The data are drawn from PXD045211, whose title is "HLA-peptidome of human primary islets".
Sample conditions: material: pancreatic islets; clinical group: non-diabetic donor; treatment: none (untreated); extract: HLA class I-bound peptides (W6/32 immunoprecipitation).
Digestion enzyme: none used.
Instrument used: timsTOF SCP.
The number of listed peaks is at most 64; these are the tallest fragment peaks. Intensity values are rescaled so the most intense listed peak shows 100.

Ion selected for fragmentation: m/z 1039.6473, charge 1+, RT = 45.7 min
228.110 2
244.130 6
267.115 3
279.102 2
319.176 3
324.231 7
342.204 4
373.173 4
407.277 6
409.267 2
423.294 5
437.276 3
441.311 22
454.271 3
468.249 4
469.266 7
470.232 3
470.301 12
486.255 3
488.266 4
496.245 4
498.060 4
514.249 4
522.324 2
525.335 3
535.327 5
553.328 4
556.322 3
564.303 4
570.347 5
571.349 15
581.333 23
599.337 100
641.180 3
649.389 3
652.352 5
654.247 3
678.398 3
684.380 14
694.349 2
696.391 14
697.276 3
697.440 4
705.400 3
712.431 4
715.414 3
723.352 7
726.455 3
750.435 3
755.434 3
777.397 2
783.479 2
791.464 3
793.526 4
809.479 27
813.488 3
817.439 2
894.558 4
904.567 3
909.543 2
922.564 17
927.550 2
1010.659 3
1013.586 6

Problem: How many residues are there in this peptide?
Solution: Number of residues: 9.

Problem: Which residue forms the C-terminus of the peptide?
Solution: Valine (V)

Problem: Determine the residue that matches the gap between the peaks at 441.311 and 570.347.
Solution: Peak-to-peak difference 129.036; matches glutamate (E), residue mass 129.043.

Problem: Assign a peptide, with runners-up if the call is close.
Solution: ILDKEPIIV
Assignment confidence: firm, 99%

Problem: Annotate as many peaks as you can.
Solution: b5 at 599.337, b7 at 809.479, b5-H2O at 581.333, y4 at 441.311, b8 at 922.564, a5 at 571.349, b6 at 696.391, b4 at 470.301, int(PII) at 324.231, int(DK) at 244.130, y5 at 570.347, y4-H2O at 423.294, a8 at 894.558, b3 at 342.204, int(DKE) at 373.173, y7 at 813.488, b8-H2O at 904.567, int(DKEP) at 470.232, b6-H2O at 678.398, b7-H2O at 791.464, int(LDKE) at 486.255, y8-NH3 at 909.543